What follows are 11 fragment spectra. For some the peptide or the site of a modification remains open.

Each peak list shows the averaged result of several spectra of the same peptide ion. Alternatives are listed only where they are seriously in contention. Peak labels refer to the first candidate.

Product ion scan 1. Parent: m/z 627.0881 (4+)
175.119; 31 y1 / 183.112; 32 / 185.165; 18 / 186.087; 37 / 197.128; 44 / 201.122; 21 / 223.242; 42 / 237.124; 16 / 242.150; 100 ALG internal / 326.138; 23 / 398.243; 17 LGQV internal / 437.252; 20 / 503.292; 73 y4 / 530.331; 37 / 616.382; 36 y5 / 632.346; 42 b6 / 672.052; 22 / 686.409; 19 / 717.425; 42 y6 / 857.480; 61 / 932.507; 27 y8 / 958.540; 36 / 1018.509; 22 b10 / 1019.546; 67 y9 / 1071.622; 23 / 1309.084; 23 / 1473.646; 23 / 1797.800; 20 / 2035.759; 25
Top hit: YGVQALVTGEALGQVSSQTLTNLR (probable, 90%)

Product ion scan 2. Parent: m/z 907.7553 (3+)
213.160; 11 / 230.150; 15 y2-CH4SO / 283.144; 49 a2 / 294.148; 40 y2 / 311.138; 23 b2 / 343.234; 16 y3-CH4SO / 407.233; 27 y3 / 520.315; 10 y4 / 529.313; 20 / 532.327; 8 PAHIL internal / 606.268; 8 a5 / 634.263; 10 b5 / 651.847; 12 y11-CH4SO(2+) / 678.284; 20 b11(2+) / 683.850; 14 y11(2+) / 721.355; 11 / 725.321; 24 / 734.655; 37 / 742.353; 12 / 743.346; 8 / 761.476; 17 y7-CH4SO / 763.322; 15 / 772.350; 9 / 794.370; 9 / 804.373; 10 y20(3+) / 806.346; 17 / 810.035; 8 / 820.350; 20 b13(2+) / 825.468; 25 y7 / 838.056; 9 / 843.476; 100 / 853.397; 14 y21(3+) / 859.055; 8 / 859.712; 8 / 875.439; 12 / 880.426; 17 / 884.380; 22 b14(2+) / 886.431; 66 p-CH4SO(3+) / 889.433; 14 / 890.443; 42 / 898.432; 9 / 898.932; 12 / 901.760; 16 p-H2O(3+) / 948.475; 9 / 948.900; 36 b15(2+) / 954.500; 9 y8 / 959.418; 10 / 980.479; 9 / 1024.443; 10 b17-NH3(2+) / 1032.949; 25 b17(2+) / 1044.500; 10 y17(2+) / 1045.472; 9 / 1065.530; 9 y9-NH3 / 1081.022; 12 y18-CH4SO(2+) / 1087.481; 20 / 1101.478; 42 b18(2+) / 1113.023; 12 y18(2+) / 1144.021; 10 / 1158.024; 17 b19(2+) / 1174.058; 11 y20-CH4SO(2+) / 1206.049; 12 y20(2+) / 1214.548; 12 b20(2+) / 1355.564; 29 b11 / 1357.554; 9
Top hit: YFADHETGRYDFHQEPAHILM[Oxidation]K (likely, 80%); YFADHETGRYN[Deamidated]FHQEPAHILM[Oxidation]K (unlikely, 5%)

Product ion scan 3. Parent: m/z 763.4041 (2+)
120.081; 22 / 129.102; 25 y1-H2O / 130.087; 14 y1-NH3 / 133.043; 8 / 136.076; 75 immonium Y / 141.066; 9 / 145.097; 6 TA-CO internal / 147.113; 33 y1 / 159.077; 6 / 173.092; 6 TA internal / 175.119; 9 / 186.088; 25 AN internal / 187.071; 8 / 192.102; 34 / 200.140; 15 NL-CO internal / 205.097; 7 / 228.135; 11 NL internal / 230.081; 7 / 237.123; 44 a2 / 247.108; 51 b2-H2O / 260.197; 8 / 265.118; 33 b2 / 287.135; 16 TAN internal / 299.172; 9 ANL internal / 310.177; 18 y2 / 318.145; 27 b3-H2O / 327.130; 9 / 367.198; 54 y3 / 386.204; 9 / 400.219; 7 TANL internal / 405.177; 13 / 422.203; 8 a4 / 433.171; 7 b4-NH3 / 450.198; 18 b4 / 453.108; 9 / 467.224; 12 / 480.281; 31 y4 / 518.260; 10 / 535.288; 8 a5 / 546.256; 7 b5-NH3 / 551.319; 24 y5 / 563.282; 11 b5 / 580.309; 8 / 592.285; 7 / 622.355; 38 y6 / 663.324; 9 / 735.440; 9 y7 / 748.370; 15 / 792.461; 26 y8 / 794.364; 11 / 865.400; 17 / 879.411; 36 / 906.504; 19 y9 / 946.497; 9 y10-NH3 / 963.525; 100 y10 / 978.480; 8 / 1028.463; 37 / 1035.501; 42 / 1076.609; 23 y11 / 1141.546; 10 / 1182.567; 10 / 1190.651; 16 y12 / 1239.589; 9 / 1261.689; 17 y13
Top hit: YTANLGNGIAAIGYK (confident, 99%)

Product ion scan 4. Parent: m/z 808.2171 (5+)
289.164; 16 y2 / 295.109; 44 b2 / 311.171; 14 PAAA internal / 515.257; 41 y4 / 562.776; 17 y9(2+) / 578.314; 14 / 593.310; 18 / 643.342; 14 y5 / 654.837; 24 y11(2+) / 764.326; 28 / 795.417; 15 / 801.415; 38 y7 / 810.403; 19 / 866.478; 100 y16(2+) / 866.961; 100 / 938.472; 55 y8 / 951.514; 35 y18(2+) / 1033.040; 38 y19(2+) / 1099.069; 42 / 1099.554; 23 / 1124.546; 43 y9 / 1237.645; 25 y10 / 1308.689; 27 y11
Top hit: YMAGDPTAGKLSGGFLFKMYGLPAAAIAIWHSAKPENR (probable, 90%)

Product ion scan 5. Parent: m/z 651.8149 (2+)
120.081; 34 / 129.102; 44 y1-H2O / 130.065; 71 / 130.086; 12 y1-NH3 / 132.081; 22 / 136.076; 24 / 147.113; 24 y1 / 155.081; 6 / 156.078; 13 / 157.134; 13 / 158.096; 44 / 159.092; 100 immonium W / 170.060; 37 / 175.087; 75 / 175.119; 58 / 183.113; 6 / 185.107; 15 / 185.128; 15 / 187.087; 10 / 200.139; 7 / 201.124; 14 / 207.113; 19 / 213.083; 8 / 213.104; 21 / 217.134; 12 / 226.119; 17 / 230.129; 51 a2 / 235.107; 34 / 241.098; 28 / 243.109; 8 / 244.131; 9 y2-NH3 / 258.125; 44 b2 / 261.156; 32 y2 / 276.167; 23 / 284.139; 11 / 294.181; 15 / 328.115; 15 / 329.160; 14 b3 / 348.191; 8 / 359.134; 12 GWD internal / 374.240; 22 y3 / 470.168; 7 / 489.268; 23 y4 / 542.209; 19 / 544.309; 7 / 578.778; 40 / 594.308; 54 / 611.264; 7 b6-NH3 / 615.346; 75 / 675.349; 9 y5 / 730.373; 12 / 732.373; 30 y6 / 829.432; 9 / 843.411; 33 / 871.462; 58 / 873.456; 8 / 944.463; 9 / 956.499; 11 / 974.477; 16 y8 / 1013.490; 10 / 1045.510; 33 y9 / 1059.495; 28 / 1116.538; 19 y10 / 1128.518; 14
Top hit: WAANQGWDLNK (confident, 99%)

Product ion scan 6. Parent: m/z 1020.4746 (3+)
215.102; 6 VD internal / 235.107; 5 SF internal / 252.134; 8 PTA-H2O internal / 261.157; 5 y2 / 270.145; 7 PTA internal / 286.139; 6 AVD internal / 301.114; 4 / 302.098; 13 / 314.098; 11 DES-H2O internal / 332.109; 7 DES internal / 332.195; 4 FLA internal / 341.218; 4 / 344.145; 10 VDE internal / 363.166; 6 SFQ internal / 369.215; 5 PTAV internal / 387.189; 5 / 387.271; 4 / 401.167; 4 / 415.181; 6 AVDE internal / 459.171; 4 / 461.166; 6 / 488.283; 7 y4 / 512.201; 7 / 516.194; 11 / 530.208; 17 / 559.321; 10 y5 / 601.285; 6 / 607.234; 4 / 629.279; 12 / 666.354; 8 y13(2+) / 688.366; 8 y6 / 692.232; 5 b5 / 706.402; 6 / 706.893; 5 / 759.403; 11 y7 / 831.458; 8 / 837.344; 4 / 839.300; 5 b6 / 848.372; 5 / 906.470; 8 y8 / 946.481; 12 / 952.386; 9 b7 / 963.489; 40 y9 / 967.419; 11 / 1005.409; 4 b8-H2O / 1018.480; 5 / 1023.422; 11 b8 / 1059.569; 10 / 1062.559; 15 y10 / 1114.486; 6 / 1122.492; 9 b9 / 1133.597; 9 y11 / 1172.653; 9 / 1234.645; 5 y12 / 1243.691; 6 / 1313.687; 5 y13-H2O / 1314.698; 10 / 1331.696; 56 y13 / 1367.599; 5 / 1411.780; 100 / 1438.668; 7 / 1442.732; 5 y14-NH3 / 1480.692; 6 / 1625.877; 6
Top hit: WTC[Carbamidomethyl]EDFLAVDESFQPTAVGFAEALNNK (confident, 99%)

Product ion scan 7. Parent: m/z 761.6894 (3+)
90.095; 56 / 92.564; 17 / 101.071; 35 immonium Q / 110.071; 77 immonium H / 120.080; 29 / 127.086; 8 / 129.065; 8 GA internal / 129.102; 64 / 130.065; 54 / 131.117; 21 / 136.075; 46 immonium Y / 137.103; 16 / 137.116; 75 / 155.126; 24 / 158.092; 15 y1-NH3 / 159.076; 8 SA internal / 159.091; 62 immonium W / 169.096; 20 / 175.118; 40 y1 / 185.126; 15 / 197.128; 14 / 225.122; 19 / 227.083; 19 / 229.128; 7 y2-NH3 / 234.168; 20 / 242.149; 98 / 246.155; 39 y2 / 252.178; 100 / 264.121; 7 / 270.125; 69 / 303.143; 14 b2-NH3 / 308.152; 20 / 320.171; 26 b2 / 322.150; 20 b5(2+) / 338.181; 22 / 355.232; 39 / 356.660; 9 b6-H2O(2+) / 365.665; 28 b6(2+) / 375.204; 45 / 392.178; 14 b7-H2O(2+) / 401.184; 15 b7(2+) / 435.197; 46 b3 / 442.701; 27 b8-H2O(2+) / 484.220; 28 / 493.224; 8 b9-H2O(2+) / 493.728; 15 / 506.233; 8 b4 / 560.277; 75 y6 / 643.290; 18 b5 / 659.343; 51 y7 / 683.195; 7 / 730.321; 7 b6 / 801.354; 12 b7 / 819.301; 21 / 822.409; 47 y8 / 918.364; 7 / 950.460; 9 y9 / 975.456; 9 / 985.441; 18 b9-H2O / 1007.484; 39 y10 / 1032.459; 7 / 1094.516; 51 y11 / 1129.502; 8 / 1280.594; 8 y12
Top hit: YRN[Deamidated]AHSATTWSGQYVGGAEAR (confident, 99%)

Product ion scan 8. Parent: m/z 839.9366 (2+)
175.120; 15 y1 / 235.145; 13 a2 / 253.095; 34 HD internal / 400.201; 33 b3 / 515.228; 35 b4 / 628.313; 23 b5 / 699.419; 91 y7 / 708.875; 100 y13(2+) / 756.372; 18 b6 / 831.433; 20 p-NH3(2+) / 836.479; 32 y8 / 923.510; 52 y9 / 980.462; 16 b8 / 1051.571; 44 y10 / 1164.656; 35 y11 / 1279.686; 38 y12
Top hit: YVHDLQSHPAALATR (confident, 99%)

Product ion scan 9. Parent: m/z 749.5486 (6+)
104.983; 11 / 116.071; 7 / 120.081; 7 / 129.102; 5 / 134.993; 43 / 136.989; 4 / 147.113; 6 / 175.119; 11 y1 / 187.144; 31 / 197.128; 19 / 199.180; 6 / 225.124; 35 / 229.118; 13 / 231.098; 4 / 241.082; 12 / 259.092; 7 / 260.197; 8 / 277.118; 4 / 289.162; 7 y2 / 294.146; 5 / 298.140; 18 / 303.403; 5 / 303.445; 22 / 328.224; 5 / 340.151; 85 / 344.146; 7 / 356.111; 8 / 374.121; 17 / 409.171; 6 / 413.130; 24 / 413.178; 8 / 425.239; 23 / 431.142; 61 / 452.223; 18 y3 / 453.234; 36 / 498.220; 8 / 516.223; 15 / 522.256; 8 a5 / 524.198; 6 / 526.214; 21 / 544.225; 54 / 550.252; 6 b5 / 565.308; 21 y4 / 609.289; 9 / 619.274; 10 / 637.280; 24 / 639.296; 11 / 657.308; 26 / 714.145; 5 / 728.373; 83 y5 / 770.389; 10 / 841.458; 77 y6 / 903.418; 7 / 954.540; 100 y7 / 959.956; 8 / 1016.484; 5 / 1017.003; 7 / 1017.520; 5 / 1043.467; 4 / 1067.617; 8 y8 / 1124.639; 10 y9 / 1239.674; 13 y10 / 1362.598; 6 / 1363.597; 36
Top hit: YN[Deamidated]LGTMKVTITATN[Deamidated]TQNNNSILVPNTSTTTGN[Deamidated]GLLIYLYNR (unlikely, 15%); YN[Deamidated]LGTMKVTITATNTQN[Deamidated]NNSILVPNTSTTTGN[Deamidated]GLLIYLYNR (unlikely, 15%); YN[Deamidated]LGTMKVTITATNTQNNN[Deamidated]SILVPNTSTTTGN[Deamidated]GLLIYLYNR (unlikely, 15%); YN[Deamidated]LGTMKVTITATNTQNN[Deamidated]NSILVPNTSTTTGN[Deamidated]GLLIYLYNR (unlikely, 10%)

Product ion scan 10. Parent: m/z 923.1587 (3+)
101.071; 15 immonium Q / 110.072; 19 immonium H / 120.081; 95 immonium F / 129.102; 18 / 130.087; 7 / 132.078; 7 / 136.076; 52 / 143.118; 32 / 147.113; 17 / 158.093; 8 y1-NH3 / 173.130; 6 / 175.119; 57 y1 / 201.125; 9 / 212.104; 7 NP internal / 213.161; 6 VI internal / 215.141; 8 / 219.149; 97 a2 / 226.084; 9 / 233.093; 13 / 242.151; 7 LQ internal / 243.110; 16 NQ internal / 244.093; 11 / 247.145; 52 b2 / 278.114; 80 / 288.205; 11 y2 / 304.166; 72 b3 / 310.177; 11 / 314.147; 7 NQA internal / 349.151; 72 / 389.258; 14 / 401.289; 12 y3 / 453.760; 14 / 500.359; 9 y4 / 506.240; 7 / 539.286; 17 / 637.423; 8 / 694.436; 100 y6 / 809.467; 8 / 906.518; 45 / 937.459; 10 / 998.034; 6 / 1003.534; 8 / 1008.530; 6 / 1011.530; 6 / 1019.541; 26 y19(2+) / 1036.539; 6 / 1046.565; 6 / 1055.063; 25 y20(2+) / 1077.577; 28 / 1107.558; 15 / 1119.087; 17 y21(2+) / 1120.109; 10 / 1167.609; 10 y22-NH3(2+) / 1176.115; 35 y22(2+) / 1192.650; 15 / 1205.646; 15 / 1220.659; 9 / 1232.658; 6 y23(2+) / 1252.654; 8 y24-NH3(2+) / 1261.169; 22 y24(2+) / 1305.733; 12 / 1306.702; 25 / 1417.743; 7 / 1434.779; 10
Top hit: FVGINQAGQVALLQTQGNPDGHVILR and a sodium ion in place of a proton (+21.982 Da), position not fixed by the fragments (probable, 90%)

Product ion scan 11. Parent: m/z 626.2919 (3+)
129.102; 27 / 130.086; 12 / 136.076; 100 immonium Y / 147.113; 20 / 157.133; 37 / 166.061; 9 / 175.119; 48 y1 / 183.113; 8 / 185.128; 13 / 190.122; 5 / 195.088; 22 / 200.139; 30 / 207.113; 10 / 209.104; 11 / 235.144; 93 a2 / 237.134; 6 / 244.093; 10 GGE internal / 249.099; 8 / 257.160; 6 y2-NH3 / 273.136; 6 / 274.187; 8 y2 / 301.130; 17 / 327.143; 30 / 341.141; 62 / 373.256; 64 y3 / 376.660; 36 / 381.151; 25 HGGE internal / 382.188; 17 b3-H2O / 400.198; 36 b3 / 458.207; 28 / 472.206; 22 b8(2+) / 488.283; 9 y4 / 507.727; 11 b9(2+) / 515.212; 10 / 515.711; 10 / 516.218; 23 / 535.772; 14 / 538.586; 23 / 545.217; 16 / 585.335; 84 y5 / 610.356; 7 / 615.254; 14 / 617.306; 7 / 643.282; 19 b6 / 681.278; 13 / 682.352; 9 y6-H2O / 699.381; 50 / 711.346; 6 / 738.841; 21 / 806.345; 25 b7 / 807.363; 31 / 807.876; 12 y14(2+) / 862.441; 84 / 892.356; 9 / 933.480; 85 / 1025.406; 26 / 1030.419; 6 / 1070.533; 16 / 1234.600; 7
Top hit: YVHGGEYHAYN[Deamidated]PDVVR (confident, 99%)

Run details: The sample was taken from Escherichia coli. For these spectra the fragmentation method was HCD.